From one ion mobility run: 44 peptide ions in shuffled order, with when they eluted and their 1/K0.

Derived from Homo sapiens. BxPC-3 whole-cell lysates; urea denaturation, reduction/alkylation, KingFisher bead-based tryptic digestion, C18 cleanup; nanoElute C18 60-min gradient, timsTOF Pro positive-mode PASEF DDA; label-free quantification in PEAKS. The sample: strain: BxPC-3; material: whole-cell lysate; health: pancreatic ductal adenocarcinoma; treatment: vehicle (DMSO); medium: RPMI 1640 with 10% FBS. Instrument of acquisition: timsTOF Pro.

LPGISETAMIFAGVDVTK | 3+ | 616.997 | 58.7 min | 0.897
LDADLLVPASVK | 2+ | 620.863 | 36.3 min | 0.988
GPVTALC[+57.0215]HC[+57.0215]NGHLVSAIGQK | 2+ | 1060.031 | 26.1 min | 1.219
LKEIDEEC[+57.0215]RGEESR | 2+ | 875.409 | 14.7 min | 1.055
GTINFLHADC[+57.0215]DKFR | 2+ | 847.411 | 29.2 min | 1.090
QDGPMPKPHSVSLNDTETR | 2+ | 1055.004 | 21.9 min | 1.156
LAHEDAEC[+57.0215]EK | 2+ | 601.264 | 10.7 min | 0.897
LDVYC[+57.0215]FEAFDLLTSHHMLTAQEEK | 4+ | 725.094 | 50.1 min | 0.979
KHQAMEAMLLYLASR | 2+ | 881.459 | 40.7 min | 1.124
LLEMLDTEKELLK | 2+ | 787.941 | 42.3 min | 1.102
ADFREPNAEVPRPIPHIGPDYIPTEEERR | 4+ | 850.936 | 33.6 min | 1.072
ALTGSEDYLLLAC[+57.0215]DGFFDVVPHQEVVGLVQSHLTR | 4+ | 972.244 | 57.4 min | 1.151
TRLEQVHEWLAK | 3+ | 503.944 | 26.4 min | 0.803
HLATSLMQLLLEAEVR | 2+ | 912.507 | 55.5 min | 1.193
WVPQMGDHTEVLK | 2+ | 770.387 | 29.9 min | 1.057
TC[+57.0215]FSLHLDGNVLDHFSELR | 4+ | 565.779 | 45.7 min | 0.890
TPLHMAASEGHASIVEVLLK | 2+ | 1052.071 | 39.0 min | 1.307
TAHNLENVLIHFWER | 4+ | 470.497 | 44.5 min | 0.807
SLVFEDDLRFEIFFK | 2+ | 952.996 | 58.8 min | 1.178
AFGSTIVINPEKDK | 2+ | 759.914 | 28.4 min | 1.096
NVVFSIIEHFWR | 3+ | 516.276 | 57.2 min | 0.824
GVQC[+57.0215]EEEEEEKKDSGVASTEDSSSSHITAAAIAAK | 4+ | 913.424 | 24.8 min | 1.069
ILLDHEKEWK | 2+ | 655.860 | 22.1 min | 0.999
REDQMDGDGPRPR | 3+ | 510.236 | 12.3 min | 0.797
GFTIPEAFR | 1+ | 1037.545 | 39.3 min | 1.283
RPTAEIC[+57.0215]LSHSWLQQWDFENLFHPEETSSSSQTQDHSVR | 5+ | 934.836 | 47.5 min | 1.135
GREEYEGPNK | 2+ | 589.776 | 11.1 min | 0.883
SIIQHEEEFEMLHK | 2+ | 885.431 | 29.4 min | 1.129
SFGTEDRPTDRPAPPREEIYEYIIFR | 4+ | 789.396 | 39.9 min | 1.015
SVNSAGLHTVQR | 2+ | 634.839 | 14.9 min | 0.971
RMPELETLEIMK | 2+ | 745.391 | 38.1 min | 1.046
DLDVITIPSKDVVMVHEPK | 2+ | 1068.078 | 39.4 min | 1.239
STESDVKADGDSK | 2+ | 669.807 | 7.6 min | 0.982
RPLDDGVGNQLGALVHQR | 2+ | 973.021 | 32.2 min | 1.155
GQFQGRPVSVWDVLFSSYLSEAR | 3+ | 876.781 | 57.8 min | 0.979
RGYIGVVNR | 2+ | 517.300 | 17.7 min | 0.857
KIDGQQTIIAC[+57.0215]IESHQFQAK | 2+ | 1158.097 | 35.6 min | 1.225
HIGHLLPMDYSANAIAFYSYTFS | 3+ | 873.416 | 58.7 min | 0.953
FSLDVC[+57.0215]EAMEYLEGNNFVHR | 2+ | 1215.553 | 54.4 min | 1.327
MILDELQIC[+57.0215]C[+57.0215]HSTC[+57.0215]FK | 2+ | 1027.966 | 40.0 min | 1.216
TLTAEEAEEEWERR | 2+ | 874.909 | 29.7 min | 1.130
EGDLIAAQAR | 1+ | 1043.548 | 21.7 min | 1.198
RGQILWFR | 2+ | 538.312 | 32.7 min | 0.869
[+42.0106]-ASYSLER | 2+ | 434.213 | 18.5 min | 0.779